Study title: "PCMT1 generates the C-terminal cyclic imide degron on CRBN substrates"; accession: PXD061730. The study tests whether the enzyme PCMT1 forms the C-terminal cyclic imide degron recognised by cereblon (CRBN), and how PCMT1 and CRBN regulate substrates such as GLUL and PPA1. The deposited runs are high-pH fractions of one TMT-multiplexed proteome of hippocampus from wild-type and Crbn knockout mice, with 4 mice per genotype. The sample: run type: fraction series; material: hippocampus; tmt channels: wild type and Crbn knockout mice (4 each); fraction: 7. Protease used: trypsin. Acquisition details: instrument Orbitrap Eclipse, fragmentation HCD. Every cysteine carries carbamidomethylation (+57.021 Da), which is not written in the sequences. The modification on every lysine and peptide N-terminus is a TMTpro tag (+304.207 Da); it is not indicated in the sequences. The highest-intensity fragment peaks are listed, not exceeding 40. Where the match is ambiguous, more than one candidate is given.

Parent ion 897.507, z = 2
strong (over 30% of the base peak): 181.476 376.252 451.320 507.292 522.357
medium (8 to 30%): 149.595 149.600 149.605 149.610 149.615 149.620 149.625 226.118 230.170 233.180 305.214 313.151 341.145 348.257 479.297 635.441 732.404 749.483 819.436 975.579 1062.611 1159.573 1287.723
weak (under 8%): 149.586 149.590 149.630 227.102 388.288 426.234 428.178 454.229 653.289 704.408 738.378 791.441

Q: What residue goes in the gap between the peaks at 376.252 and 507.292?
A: Measured gap 131.040 versus residue mass 131.040: a match to methionine (M).

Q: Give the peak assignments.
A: 451.320 y1 | 522.357 y2 | 635.441 y3 | 749.483 y4 | 975.579 y6 | 1062.611 y7 | 1287.723 y9 | 376.252 b1 | 507.292 b2 | 732.404 b4 | 819.436 b5 | 1159.573 b8 | 348.257 a1 | 479.297 a2 | 704.408 a4 | 791.441 a5 | 226.118 int PQ | 227.102 int PE | 313.151 int PQS | 341.145 int PEN | 428.178 int SPEN | 454.229 int PENI | 653.289 int PQSPEN | 305.214 tag ion

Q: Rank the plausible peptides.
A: AMPQSPENIAK
Confidence: confident, 99%

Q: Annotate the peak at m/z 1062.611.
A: At m/z 1062.611 the ion is y7, which denotes the last 7 residues (SPENIAK), charge 1+.

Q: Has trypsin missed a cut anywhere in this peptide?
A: Missed cleavages: none.